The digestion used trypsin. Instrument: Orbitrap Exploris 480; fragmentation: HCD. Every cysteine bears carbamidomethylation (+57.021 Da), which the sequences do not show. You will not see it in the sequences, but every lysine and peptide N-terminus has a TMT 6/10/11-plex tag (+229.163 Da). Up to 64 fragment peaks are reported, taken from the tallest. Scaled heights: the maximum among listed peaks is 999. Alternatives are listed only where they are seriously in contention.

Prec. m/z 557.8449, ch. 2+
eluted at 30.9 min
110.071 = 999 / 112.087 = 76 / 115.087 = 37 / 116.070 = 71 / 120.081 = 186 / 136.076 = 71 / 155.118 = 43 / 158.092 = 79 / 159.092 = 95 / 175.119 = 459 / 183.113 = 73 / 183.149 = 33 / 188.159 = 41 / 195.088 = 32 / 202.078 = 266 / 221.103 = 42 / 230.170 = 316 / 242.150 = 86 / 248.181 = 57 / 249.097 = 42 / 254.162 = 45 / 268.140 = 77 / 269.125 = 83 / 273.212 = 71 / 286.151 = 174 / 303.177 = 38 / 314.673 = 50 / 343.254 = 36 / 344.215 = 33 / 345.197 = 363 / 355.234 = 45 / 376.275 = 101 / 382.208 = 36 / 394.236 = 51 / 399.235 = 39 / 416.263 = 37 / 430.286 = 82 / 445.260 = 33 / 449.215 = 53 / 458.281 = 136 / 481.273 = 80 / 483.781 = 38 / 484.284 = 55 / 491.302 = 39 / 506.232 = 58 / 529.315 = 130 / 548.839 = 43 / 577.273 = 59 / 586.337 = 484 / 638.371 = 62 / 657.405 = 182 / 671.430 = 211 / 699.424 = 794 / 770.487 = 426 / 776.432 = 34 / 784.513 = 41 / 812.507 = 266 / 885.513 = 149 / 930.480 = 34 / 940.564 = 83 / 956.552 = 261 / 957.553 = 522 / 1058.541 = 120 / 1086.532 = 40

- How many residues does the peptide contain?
  The peptide is 8 residues long.

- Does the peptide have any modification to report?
  No modifications to list.

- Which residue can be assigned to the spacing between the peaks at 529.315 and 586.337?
  The residue matching the gap of 57.022 is glycine (G), residue mass 57.021.

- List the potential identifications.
  DIAGLIQR (almost certain)

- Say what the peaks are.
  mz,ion
112.087,immonium R-NH3
158.092,y(1)-NH3
175.119,y(1)
230.170,intact tag
242.150,internal-IQ
286.151,y(2)-NH3
303.177,y(2)
345.197,b(1)
355.234,internal-LIQ
399.235,y(3)-NH3
416.263,y(3)
430.286,a(2)
458.281,b(2)
529.315,b(3)
548.839,precursor-H2O 2+
586.337,b(4)
657.405,y(6)
671.430,a(5)
699.424,b(5)
770.487,y(7)
784.513,a(6)
812.507,b(6)
940.564,b(7)

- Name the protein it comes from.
  Transcription-repair-coupling factor (mfd, A0A1N7MQU4, Chryseobacterium gambrini), residues 782 to 789; number of other genes with the same peptide: 1.

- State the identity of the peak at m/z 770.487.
  m/z 770.487 is due to y(7), that is, the last 7 residues (IAGLIQR), charge 1+.